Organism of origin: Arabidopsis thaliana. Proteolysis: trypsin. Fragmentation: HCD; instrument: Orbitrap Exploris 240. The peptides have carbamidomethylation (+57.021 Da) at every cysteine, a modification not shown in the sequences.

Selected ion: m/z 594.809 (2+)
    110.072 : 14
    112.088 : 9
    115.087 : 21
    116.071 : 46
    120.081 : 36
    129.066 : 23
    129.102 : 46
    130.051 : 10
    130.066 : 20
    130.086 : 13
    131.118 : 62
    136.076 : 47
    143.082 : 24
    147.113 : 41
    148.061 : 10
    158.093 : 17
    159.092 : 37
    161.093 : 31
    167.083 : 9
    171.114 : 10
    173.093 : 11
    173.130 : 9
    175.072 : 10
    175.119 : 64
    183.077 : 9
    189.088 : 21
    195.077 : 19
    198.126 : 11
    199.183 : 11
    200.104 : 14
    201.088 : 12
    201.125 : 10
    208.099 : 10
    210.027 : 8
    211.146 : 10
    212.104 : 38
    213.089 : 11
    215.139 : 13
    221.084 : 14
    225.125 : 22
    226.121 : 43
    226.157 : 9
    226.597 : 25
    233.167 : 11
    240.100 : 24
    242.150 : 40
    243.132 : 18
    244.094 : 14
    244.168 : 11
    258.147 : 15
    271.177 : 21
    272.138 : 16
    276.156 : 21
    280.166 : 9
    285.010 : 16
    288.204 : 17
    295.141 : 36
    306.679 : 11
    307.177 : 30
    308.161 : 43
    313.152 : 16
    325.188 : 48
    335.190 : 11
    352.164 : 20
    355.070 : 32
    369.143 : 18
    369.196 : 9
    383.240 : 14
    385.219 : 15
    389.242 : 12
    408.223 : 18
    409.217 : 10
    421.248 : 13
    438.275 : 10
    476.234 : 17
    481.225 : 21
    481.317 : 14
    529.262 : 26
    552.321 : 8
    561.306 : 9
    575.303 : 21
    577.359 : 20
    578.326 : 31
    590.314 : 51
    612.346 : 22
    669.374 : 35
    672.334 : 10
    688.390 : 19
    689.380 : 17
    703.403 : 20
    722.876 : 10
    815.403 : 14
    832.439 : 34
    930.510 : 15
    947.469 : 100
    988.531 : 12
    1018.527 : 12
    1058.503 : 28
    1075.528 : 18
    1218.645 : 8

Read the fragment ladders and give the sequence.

For the precursor at m/z 594.809 in charge state 2+, the neutral mass is 1187.603 Da.

We read the y series from the C-terminus, starting from water plus a proton (19.018):
y1 147.113: +128.095 = K
y2 276.156: +129.043 = E
y3 389.242: +113.086 = L/I
y5 590.314: +201.072 = tentatively N + S, order unknown
y6 703.403: +113.089 = L/I
y7 832.439: +129.036 = E
y8 947.469: +115.030 = D
y9 1075.528: +128.059 = Q
The gap from the last y ion to the whole peptide (MH+) is 113.08, which corresponds to L/I

Reading, N- to C-terminus: LQDEL<gap 201.072>LEK (unresolved stretches are given as masses). Any L could be I.

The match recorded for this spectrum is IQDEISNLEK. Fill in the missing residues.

201.072 = SN (calculated 201.075)
Total: 1187.603 Da calculated, 1187.603 Da from the precursor.

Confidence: confident, 99%
Fragment ions:
y1 +K: 147.113
y2 +E: 276.156
y3 +L: 389.242
y5 +SN: 590.314
y6 +I: 703.403
y7 +E: 832.439
y8 +D: 947.469
y9 +Q: 1075.528
b2 +IQ: 242.150
y1-H2O: 129.102
y1-NH3: 130.086
y2-H2O: 258.147
y9-NH3: 1058.503
y9-H2O^2: 529.262
b2-NH3: 225.125